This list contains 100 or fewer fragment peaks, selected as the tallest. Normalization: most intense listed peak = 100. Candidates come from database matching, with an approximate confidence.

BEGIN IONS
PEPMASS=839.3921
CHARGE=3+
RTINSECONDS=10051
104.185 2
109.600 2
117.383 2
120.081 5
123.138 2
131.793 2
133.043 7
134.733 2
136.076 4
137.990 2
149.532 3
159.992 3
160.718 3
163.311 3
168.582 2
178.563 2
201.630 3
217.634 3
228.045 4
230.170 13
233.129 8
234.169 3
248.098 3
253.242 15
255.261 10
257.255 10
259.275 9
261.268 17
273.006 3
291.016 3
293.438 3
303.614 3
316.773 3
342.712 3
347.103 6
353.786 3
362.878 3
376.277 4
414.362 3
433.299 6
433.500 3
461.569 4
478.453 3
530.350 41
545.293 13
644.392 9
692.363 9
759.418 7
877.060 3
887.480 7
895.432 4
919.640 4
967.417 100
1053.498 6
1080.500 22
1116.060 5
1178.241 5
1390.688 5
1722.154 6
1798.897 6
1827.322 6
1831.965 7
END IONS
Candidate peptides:
1. [TMT6plex]-WEFC[Carbamidomethyl]DIPYC[Carbamidomethyl]EGADNPGK[TMT6plex]	secure
Mods: a TMT 6/10/11-plex tag on the N-terminus, carbamidomethylation on C4, carbamidomethylation on C9 and a TMT 6/10/11-plex tag on K17 | Chemical formula: C106[13C]8H164N24[15N]2O34S2 | Explained intensity: 55% | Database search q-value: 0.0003 | Order taken from the database: W1-E2, C4-D5, P7-E10, G11-A12
Assignments: 120.081 [imm F], 133.043 [imm C(cam)], 136.076 [imm Y], 230.170 [cleaved tag], 347.103 [int. C[Carbamidomethyl]EG], 376.277 [y1], 433.299 [y2], 530.350 [y3], 545.293 [b2], 644.392 [y4], 692.363 [b3], 759.418 [y5], 887.480 [y7], 967.417 [b5], 1080.500 [b6]

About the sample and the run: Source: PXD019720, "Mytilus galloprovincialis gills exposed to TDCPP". Species of origin: Mytilus galloprovincialis. The sample: run type: fraction series; material: gills; mixed conditions: control, solvent control (acetone) and TDCPP 10 µg/L at 7 and 28 days; extract: high pH reversed-phase peptide fraction; fraction: fraction 4. The peptides come from proteins digested with trypsin. MS used: LTQ Orbitrap Elite.